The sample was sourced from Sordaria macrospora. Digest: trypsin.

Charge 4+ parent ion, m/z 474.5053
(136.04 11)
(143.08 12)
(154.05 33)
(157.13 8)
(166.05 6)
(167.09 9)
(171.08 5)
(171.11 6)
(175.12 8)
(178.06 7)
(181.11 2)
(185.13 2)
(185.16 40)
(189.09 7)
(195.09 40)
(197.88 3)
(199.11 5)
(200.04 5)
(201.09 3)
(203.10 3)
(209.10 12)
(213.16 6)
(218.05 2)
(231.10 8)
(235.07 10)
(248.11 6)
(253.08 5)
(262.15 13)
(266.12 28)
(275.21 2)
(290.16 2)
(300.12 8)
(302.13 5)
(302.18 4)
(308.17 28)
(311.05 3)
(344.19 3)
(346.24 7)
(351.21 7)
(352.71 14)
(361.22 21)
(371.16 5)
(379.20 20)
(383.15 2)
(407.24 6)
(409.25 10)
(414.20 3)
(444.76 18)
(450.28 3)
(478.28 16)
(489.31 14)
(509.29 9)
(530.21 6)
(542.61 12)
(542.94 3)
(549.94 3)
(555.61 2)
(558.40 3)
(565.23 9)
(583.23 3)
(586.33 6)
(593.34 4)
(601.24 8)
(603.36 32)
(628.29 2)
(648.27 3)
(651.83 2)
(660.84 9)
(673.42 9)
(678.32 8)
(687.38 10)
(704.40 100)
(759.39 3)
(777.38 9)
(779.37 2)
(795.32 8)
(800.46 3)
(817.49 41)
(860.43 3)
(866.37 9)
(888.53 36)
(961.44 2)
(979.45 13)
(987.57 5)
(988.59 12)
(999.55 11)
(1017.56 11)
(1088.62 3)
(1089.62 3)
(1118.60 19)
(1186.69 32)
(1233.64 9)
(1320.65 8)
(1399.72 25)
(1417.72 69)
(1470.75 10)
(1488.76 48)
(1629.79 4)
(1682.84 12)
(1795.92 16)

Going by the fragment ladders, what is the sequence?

Precursor m/z 474.5053, charge 4+, neutral mass 1893.992 Da.

The y ladder begins at 19.018 (water plus a proton) and is read from the C-terminus:
y1 175.12: +156.10 = R
y2 262.15: +87.03 = S
y3 361.22: +99.07 = V
y4 489.31: +128.09 = K
y5 603.36: +114.05 = N
y6 704.40: +101.04 = T
y7 817.49: +113.09 = L/I
y8 888.53: +71.04 = A
y9 1017.56: +129.03 = E
y10 1118.60: +101.04 = T
y11 1233.64: +115.04 = D
y13 1417.72: +184.08 = a gap that could be P + S
y14 1488.76: +71.04 = A
y16 1682.84: +194.08 = a gap that could be G + H
y17 1795.92: +113.08 = L/I
Subtract the last y ion from the whole peptide (MH+): 99.08 = V

b-ion series, N-terminus onward, starting at 1.007 (a proton):
b2 213.16: +212.15 = a gap that could be L/I + V
b4 407.24: +194.08 = a gap that could be G + H
b5 478.28: +71.04 = A
b ion 777.38: +299.10 = an unassigned stretch

What the steps support is VL[194.08 Da]A[184.08 Da]DTEALTNKVSR; they leave the rest open. Any L could be I.

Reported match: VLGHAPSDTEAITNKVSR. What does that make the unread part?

194.08: GH, 194.080 by calculation
184.08: PS, 184.085 by calculation
Its calculated mass is 1893.991 Da, and the precursor gives 1893.992.

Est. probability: 99%
Annotation:
mz,ion
157.13,internal-AI-CO
167.09,internal-GH-CO
171.11,internal-LG
175.12,y1
181.11,internal-HA-CO
185.13,internal-AI
185.16,a2
195.09,internal-GH
201.09,internal-EA
203.10,internal-TE-CO
209.10,internal-HA
213.16,b2
231.10,internal-TE
262.15,y2
266.12,internal-GHA
300.12,internal-PSD
302.13,internal-TEA
302.18,y5²⁺
308.17,internal-LGH
344.19,y3-NH3
352.71,y6²⁺
361.22,y3
371.16,internal-APSD
407.24,b4
409.25,y7²⁺
444.76,y8²⁺
450.28,a5
478.28,b5
489.31,y4
509.29,y9²⁺
530.21,internal-PSDTE
542.61,y15³⁺
586.33,y5-NH3
601.24,internal-PSDTEA
603.36,y5
651.83,y12-H2O²⁺
660.84,y12²⁺
687.38,y6-NH3
704.40,y6
759.39,b8-H2O
777.38,b8
800.46,y7-NH3
817.49,y7
860.43,b9-H2O
888.53,y8
999.55,y9-H2O
1017.56,y9
1118.60,y10
1233.64,y11
1399.72,y13-H2O
1417.72,y13
1470.75,y14-H2O
1488.76,y14
1682.84,y16
1795.92,y17